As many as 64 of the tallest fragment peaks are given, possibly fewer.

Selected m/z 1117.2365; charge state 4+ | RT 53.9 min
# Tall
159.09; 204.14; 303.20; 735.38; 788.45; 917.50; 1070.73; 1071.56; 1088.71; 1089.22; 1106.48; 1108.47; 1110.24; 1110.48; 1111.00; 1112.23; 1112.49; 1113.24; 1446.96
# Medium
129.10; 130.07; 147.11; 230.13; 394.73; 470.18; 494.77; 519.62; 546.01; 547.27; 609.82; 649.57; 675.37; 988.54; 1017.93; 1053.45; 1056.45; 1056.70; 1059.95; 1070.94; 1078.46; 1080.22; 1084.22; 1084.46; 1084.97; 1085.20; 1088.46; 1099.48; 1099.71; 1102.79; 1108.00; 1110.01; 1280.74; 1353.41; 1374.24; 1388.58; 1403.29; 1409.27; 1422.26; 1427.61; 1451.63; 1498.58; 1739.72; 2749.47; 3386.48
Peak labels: 147.11 is y1+; 204.14 is y2+; 303.20 is y3+; 547.27 is y5+; 675.37 is y6+; 788.45 is y7+; 394.73 is y7++; 917.50 is y8+; 988.54 is y9+; 494.77 is y9++; 609.82 is y11++; 735.38 is y14++; 1739.72 is b29++; 1388.58 is b35+++; 129.10 is y1-H2O+; 470.18 is internal-DC[+57.0215]PP; 159.09 is immonium W
Possible identities:
  [+43.0058]-RC[+57.0215]QPGMFC[+57.0215]AAWALEC[+57.0215]THC[+57.0215]ELLSDC[+57.0215]PPGTEAELKDEVGK, probability 90%
Monoisotopic mass: 4464.9364 Da
Mass error: -4.4 ppm
Share of listed intensity explained: 27%
Protein match: Tumor necrosis factor receptor superfamily member 3 (LTBR, P36941)
Protein positions: 125-162
Protein's organism: Homo sapiens
Order taken from the database: R1-C24, P25-G27, T28-E29, D34-E35

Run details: Organism of origin: Homo sapiens. Fragment ions were generated by HCD.